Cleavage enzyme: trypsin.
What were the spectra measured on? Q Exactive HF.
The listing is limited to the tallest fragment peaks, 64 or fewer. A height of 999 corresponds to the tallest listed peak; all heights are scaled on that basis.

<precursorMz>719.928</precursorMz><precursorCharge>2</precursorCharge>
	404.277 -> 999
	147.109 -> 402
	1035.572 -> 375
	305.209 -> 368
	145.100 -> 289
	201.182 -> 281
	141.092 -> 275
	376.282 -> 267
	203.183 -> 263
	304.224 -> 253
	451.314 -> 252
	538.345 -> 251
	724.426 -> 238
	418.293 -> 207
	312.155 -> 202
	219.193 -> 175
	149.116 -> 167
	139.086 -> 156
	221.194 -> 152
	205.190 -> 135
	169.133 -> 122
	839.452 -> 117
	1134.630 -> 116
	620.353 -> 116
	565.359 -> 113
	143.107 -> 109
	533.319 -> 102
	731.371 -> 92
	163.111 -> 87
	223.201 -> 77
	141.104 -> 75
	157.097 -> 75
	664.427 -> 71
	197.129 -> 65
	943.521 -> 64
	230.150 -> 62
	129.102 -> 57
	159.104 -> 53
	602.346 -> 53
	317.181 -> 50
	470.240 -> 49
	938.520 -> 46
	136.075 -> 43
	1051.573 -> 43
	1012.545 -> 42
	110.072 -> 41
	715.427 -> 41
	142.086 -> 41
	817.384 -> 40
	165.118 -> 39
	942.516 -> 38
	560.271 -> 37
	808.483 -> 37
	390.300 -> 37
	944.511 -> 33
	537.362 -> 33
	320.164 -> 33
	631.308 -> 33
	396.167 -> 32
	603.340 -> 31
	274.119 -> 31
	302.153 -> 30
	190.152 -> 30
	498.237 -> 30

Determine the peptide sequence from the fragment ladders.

The neutral mass calculated from the precursor m/z 719.928 and charge 2+ is 1437.841 Da.

y ions, from the C-terminus, starting at water plus a proton (19.018):
y1 451.314: +432.296 = K(+304.21)
y2 538.345: +87.031 = S
y3 724.426: +186.081 = W
y4 839.452: +115.026 = D
y5 938.520: +99.068 = V
y6 1035.572: +97.052 = P
End of the y ladder to MH+: 403.28 = V with the terminal +304.21

b ladder as read from the N-terminus, with a proton (1.007) as the base:
b1 404.277: +403.270 = V with the terminal +304.21
b? 715.427: +311.150 = an unread stretch
Final b -> MH+ less water: 705.41 = an unread stretch

Peptide: [iTRAQ8plex]-VPVDWSK[iTRAQ8plex] | calculated mass: 1437.844 Da.

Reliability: high
Assigned peaks: 404.277 -> b1; 1035.572 -> y6; 305.209 -> cleaved tag; 376.282 -> a1; 451.314 -> y1; 538.345 -> y2; 724.426 -> y3; 312.155 -> internal PVD; 839.452 -> y4; 938.520 -> y5; 715.427 -> b4